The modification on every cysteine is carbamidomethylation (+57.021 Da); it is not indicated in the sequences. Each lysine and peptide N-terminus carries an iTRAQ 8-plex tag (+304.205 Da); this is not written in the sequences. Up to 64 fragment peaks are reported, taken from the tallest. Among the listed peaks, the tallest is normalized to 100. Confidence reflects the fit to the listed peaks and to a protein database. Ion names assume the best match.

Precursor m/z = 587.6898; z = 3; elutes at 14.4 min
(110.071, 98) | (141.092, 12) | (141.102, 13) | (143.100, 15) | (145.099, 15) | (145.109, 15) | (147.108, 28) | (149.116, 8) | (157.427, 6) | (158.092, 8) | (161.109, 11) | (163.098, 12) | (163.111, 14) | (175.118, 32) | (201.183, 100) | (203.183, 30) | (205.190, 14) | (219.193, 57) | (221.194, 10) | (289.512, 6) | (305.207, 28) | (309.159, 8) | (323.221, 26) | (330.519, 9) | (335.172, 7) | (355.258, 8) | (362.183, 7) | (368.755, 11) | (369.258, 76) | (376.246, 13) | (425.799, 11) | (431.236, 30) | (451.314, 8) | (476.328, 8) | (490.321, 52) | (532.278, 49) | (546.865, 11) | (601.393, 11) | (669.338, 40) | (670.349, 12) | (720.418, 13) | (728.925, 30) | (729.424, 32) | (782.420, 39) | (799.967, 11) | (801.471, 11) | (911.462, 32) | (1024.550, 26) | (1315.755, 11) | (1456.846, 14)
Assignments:
  175.118 y1 +R
  431.236 y4 +AQG
  532.278 y5 +T
  669.338 y6 +H
  335.172 y6(2+)
  782.420 y7 +L
  911.462 y8 +E
  1024.550 y9 +L
  369.258 b1(2+) +K
  425.799 b2(2+) +L
  490.321 b3(2+) +E
  546.865 b4(2+) +L
  158.092 y1-17
  110.071 imm H
Proposed peptides:
1. KLELHTAQGR (confidence 99%)
Mods: only the fixed ones; Elemental formula: C63[13C]14H133N23[15N]2O21; Theoretical neutral mass: 1760.0518 Da; Error: -2.4 ppm; Intensity explained: 44%; Cleavages seen: 7 of 9; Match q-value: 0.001; Observed mass: 1760.048 Da; Residues whose order the peaks leave open: A7-G9

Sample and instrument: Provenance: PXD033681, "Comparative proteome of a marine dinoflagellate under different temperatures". In terms of species, the sample is from Prorocentrum donghaiense. The study asks how temperature changes the proteome of the marine dinoflagellate Prorocentrum donghaiense. Cultures were acclimated semi-continuously at 19, 22, 25 and 28 °C, and two biological replicates per temperature were combined in one iTRAQ 8-plex set that was fractionated before LC-MS/MS. Cleavage enzyme: trypsin. These are HCD spectra acquired on Q Exactive.